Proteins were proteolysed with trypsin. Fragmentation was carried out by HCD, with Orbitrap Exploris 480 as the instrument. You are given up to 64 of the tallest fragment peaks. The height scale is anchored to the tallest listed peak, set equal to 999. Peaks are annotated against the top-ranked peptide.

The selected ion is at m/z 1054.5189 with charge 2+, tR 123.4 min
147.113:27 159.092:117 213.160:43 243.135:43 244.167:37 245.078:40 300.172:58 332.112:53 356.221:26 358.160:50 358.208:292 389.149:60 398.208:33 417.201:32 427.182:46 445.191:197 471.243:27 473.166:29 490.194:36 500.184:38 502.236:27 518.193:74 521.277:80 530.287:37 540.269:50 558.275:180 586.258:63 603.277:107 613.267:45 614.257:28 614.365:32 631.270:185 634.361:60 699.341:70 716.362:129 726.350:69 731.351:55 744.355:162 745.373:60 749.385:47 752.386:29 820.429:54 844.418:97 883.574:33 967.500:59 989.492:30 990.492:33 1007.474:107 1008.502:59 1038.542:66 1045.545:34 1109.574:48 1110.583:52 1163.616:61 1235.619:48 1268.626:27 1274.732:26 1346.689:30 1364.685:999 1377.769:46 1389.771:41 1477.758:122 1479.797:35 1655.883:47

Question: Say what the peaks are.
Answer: 147.113 (y1); 358.208 (y4); 521.277 (y5); 634.361 (y6); 749.385 (y7); 820.429 (y8); 967.500 (y9); 1038.542 (y10); 1109.574 (y11); 1364.685 (y14); 1477.758 (y15); 389.149 (b3); 518.193 (b4); 631.270 (b5); 744.355 (b6); 1346.689 (y14-H2O); 500.184 (b4-H2O); 613.267 (b5-H2O); 726.350 (b6-H2O); 490.194 (a4); 716.362 (a6); 243.135 (internal-EL); 245.078 (internal-DE); 332.112 (internal-SDE); 356.221 (internal-ELL); 398.208 (internal-PSAAA); 159.092 (immonium W); 1110.583 (y11 isotope)

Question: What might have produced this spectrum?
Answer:
1. WSDELLPSAAAFADLYPGGK [99%]

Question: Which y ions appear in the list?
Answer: y1, y4, y5, y6, y7, y8, y9, y10, y11, y14 and y15.